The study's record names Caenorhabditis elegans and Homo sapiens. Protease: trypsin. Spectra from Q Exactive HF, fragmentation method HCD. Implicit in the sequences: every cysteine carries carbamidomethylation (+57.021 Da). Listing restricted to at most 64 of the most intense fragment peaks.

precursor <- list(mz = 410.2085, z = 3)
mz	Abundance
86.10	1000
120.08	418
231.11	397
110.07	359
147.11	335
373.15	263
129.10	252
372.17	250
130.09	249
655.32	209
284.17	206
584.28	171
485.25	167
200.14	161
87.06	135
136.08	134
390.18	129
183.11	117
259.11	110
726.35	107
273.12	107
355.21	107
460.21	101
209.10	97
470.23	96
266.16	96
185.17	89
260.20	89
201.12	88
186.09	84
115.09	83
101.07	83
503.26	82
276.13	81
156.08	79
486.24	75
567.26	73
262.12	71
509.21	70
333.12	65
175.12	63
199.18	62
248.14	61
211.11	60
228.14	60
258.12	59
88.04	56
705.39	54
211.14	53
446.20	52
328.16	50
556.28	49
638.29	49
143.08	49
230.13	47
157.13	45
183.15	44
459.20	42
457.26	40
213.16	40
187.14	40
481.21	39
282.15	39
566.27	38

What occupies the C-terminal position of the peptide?
Lysine, i.e. K.

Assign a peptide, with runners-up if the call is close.
QFNLAANDAHK - 99%

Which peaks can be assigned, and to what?
L/I immonium = 86.10, F immonium = 120.08, H immonium = 110.07, y_1 = 147.11, b_3-17 = 373.15, y_1-18 = 129.10, b_3-18 = 372.17, y_1-17 = 130.09, y_6 = 655.32, y_2 = 284.17, y_5 = 584.28, b_4-18 = 485.25, internal NL-28 = 200.14, N immonium = 87.06, b_3 = 390.18, b_2-17 = 259.11, y_7 = 726.35, y_3 = 355.21, internal AH = 209.10, y_4 = 470.23, y_2-18 = 266.16, internal AA-28 = 115.09, a_1 = 101.07, b_4 = 503.26, b_2 = 276.13, y_5-17 = 567.26, internal FN = 262.12, a_2 = 248.14, internal NL = 228.14, b_2-18 = 258.12, D immonium = 88.04, y_6^2 = 328.16, b_5-18 = 556.28, y_6-17 = 638.29, internal AA = 143.08, y_5-18 = 566.27

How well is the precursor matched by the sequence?
theoretical_mz=410.2072; error=+3.3 ppm.